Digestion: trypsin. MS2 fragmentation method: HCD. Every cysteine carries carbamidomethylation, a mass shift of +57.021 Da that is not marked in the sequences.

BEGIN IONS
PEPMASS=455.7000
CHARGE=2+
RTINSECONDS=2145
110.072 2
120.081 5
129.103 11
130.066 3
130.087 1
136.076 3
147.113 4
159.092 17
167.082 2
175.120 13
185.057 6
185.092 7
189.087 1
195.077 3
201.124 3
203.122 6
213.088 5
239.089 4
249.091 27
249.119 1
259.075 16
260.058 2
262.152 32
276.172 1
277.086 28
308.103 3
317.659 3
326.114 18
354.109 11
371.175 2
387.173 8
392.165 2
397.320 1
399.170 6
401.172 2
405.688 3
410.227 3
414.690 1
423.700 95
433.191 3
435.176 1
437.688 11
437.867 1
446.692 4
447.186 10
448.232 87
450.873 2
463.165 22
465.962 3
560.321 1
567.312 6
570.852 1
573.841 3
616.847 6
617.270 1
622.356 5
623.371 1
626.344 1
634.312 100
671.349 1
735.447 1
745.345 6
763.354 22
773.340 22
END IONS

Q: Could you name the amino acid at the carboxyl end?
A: R, arginine.

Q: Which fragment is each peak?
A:
* 175.12 = y1
* 262.15 = y2
* 448.23 = y3
* 634.31 = y4
* 317.66 = y4 2+
* 763.35 = y5
* 277.09 = b2
* 463.17 = b3
* 745.35 = y5-H2O
* 213.09 = b2-CH4SO
* 259.08 = b2-H2O
* 399.17 = b3-CH4SO
* 249.09 = a2
* 435.18 = a3
* 423.70 = parent-CH4SO 2+
* 446.69 = parent-H2O 2+
* 447.19 = parent-NH3 2+
* 159.09 = W immonium

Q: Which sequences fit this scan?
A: M(ox)EWWSR
Est. probability: 0.99

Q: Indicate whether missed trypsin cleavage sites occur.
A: It has none.

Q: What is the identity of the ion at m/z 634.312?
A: The annotation at m/z 634.312 is y4, which stands for the last 4 residues (WWSR), charge 1+.

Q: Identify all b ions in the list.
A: b2 and b3.